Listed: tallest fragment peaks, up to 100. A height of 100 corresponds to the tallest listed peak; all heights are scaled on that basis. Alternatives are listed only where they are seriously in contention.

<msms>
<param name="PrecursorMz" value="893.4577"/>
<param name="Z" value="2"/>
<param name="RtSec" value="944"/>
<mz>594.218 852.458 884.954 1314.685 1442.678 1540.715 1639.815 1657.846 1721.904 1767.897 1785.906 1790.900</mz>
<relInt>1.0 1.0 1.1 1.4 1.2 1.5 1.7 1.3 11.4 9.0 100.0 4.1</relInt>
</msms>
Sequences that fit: {"EGTALDAHKELEM[Oxidation]VVK": "low"}
Peaks accounted for: 1314.69 [y11+], 1540.72 [b14+], 1639.82 [b15+], 884.95 [precursor-NH3++], 1785.91 [precursor+]

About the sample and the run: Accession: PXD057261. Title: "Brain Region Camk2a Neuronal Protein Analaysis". Taxon: Mus musculus. Conditions of this sample: extract: BONCAT-labelled protein enrichment (DBCO beads). Cleavage enzyme: trypsin. Instrument = timsTOF Pro.